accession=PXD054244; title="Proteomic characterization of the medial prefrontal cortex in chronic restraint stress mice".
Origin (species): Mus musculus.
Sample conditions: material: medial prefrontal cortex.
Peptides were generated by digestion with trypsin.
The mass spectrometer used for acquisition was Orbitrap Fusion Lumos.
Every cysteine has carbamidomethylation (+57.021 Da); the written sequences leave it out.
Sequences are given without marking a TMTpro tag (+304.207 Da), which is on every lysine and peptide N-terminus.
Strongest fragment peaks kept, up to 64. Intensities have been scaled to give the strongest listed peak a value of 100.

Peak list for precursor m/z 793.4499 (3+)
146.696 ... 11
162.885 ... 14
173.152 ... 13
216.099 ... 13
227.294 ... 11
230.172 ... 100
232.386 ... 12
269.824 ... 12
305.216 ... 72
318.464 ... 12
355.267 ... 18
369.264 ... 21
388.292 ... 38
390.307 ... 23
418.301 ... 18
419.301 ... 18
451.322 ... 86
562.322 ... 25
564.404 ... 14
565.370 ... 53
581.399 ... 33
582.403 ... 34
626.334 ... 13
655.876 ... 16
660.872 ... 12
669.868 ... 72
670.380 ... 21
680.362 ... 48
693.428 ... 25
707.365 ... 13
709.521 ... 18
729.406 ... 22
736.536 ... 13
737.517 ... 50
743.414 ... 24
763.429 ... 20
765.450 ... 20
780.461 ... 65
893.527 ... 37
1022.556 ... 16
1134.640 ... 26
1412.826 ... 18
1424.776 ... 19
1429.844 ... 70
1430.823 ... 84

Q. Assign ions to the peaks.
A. 451.322 [y1]; 305.216 [whole tag]; 669.868 [b6 2+]; 780.461 [y4]; 565.370 [y2]; 737.517 [b1]; 893.527 [y5]; 693.428 [y3]; 562.322 [b4 2+]; 743.414 [b7 2+]; 369.264 [b1 2+]; 763.429 [y4-NH3]; 709.521 [a1]; 660.872 [b6-H2O 2+]

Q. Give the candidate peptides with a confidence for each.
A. KPCESQFLSQNK
Assignment confidence: 99%
Other candidates: none found

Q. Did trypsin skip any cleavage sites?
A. Zero missed sites.